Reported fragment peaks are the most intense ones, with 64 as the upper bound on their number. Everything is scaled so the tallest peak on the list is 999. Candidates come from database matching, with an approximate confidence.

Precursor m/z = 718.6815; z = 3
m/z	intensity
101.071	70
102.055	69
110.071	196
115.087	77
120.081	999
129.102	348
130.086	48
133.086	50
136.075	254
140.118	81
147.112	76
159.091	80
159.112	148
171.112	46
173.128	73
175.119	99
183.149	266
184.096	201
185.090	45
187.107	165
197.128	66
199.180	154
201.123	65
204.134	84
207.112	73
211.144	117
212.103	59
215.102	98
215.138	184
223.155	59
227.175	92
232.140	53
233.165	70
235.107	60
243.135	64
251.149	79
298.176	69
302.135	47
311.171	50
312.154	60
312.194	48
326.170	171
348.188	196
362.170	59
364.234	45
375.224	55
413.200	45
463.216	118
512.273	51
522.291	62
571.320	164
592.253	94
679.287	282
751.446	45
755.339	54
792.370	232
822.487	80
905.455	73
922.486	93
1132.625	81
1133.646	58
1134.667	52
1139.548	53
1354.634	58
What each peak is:
* 147.112 = y1 +K
* 204.134 = y2 +G
* 348.188 = y4 +GS
* 463.216 = y5 +D
* 592.253 = y6 +E
* 679.287 = y7 +S
* 792.370 = y8 +L
* 905.455 = y9 +L
* 1139.548 = y11 +SF
* 243.135 = b2 +EL
* 129.102 = y1-18
* 130.086 = y1-17
* 187.107 = y2-17
* 312.154 = b3-18
* 102.055 = a1
* 215.138 = a2
* 298.176 = internal LSP
* 413.200 = internal SPK[Succinyl]
* 120.081 = Imm-F
Plausible peptides: {"ELSPK[Succinyl]C[Carbamidomethyl]TVSFLLSEDGSGK": "99%"}
Monoisotopic mass: 2153.0198 Da | Precursor error: +1.3 ppm | Matched intensity: 45% | Bonds covered: 10 of 18 | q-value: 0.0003 | Protein: Hexokinase-1 (Hk1, P17710) | Observed mass: 2153.023 Da | Order taken from the database: E1-L2, S3-V8, S9-F10, G16-S17

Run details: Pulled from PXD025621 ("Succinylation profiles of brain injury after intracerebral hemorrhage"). The biological source of the sample is Mus musculus. Recorded for this sample: strain: C57BL/6; material: brain tissue; treatment: sham (saline injection); time: 3 days after surgery; extract: succinyllysine-enriched peptides. The proteins underwent trypsin digestion. Precursors were fragmented using HCD; instrument: Q Exactive HF.